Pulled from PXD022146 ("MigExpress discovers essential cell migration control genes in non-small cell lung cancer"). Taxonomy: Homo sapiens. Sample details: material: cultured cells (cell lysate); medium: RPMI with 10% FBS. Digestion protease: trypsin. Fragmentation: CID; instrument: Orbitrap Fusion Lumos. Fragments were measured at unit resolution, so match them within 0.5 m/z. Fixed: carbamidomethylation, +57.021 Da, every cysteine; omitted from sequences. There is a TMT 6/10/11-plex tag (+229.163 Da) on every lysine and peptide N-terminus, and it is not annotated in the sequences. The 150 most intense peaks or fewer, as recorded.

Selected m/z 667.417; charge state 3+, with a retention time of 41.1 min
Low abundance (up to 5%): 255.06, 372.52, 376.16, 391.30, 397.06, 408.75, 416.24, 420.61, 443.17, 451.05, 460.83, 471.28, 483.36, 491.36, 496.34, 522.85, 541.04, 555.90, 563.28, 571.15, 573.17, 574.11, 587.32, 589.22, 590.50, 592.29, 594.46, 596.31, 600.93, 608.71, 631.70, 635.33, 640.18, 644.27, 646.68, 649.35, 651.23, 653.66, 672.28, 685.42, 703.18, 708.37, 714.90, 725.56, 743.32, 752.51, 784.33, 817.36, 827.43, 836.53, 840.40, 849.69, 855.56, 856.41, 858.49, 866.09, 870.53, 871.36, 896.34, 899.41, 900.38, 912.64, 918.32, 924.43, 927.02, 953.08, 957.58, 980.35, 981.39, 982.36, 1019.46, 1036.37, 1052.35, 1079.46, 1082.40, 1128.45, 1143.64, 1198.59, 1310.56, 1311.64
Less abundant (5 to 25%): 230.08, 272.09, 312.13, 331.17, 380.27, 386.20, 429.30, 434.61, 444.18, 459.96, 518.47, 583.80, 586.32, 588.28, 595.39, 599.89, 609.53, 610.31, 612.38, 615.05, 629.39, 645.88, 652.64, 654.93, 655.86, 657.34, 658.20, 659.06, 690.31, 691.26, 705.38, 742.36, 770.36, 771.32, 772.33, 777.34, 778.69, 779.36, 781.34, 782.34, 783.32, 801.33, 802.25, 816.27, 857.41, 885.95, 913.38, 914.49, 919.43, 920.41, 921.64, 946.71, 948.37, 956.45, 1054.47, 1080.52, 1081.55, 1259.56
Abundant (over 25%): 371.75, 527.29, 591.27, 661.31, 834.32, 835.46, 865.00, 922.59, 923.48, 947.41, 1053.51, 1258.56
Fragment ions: 272.09: y2 | 629.39: y3 | 742.36: y4 | 371.75: y4^2+ | 857.41: y5 | 956.45: y6 | 1053.51: y7 | 527.29: y7^2+ | 612.38: y9^2+ | 655.86: y10^2+ | 705.38: y11^2+ | 778.69: y12^2+ | 331.17: b1 | 444.18: b2 | 591.27: b3 | 690.31: b4 | 777.34: b5 | 834.32: b6 | 947.41: b7 | 1143.64: b9 | 1258.56: b10 | 865.00: b12^2+ | 573.17: b3-H2O | 672.28: b4-H2O | 816.27: b6-H2O | 661.31: precursor-H2O^3+ | 592.29: b3 iso1 | 691.26: b4 iso1 | 743.32: y4 iso1 | 817.36: b6-H2O iso1 | 858.49: y5 iso1 | 948.37: b7 iso1 | 957.58: y6 iso1 | 1054.47: y7 iso1 | 1259.56: b10 iso1
First choice: TLFVSGLPVDIKPR - very high
Mods: only the fixed ones
Formula: C88[13C]8H160N20[15N]2O23
Calculated mass: 1999.2236 Da
Explained intensity: 49%
Cleavages seen: 12 of 13
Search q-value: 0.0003
Protein: RNA-binding protein with multiple splicing 2 (RBPMS2, Q6ZRY4)
Measured neutral mass: 1999.229 Da
Stretches of unproven order: P13-R14